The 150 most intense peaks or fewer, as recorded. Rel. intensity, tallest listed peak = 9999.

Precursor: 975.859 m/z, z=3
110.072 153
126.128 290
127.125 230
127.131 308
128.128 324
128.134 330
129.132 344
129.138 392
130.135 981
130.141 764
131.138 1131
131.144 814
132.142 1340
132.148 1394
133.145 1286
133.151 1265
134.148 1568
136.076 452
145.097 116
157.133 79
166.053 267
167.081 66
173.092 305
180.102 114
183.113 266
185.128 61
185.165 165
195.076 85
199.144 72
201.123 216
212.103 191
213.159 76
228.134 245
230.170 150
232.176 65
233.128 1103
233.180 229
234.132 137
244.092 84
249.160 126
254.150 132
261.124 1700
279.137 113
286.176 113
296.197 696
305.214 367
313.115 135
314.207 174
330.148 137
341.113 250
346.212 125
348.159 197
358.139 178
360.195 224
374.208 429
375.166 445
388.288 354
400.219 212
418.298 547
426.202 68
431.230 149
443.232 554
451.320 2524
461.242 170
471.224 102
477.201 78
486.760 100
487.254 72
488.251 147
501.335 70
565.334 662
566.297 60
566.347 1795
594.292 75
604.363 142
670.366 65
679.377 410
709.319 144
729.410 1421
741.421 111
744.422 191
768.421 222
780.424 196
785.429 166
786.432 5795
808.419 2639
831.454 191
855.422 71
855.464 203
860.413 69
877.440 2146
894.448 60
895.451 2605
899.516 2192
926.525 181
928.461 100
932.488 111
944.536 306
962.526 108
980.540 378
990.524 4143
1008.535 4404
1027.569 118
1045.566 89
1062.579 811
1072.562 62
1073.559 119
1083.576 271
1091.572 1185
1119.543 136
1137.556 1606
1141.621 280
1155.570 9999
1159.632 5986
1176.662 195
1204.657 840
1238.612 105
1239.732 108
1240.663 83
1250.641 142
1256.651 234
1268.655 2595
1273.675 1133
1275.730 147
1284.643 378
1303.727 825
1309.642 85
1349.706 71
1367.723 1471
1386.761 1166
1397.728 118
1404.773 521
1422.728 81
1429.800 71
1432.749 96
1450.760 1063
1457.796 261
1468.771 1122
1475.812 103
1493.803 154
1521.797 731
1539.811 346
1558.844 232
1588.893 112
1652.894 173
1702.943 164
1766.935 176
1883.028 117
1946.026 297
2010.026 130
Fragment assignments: 1155.570 [b7], 1159.632 [y7], 786.432 [y4], 1008.535 [b6], 990.524 [b6-H2O], 808.419 [b4], 895.451 [b5], 1268.655 [b8], 451.320 [y1], 899.516 [y5], 877.440 [b5-H2O], 566.347 [y2], 261.124 [LM(+15.99) internal], 1137.556 [b7-H2O], 134.148 [tag reporter], 1367.723 [b9], 729.410 [y3], 132.148 [tag reporter], 132.142 [tag reporter], 133.145 [tag reporter], 133.151 [tag reporter], 1091.572 [b7-CH4SO], 1386.761 [y9], 1273.675 [y8], 131.138 [tag reporter], 1468.771 [b10], 233.128 [LM(+15.99)-CO internal], 1450.760 [b10-H2O], 130.135 [tag reporter], 1204.657 [b8-CH4SO], 1303.727 [b9-CH4SO], 131.144 [tag reporter], 1062.579 [y6], 130.141 [tag reporter], 1521.797 [b11-H2O], 296.197 [LVT-H2O internal], 565.334 [b2], 418.298 [b1], 1404.773 [b10-CH4SO], 136.076 [imm Y], 375.166 [NPY internal], 374.208 [LM(+15.99)L internal], 679.377 [b3], 129.138 [tag reporter], 980.540 [a6], 305.214 [cleaved tag], 1539.811 [b11], 129.132 [tag reporter], 128.134 [tag reporter], 128.128 [tag reporter], 127.131 [tag reporter], 944.536 [b6-CH4SO], 173.092 [TA internal], 126.128 [tag reporter], 1141.621 [y7-H2O], 183.113 [SL-H2O internal], 1457.796 [y10], 228.134 [LN internal], 1256.651 [y8-NH3], 1558.844 [y11], 127.125 [tag reporter], 360.195 [M(+15.99)LV internal], 768.421 [y4-H2O], 201.123 [SL internal], 400.219 [TALN internal], 348.159 [SLM(+15.99) internal], 780.424 [a4], 212.103 [NP internal], 831.454 [b5-CH4SO], 744.422 [b4-CH4SO], 1766.935 [b13], 314.207 [LVT internal], 1652.894 [b12], 461.242 [SLM(+15.99)L internal], 185.165 [LV-CO internal], 1702.943 [b13-CH4SO], 431.230 [PYIG internal], 488.251 [LNPY internal], 709.319 [PYIGYD internal], 1250.641 [b8-H2O], 234.132 [LM(+15.99)-CO internal M+1], 330.148 [SLM(+15.99)-H2O internal], 2010.026 [b15-NH3], 145.097 [TA-CO internal], 286.176 [TAL internal], 1588.893 [b12-CH4SO], 1475.812 [b11-CH4SO], 244.092 [NE internal], 1240.663 [a8], 157.133 [AL-CO internal], 477.201 [ESLM(+15.99) internal], 213.159 [LV internal], 594.292 [PYIGY internal], 1349.706 [b9-H2O], 501.335 [b2-CH4SO], 185.128 [AL internal]
Candidates, best first:
  (+304.21)-LM(+15.99)NESLM(+15.99)LVTALNPYIGYDK(+304.21): 0.99
Modified residues: a TMTpro tag on the N-terminus, oxidation on M2, oxidation on M7 and a TMTpro tag on K20
Bond coverage: 19 of 19
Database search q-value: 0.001
Source protein: Fumarate hydratase, mitochondrial (LOC103055276, A0A9F2WME7)
Organism: Python bivittatus
Order not fixed by the main ion series: none

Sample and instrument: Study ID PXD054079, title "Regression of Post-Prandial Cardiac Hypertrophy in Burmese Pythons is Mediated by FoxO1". Organism of origin: Python bivittatus. Recorded for this sample: material: heart ventricle tissue; mixed: pooled feeding timepoints (TMT multiplex). Protein digestion was performed with trypsin. The spectra were recorded on Q Exactive HF-X. The software merged each recognised isotope cluster into one peak at charge 1.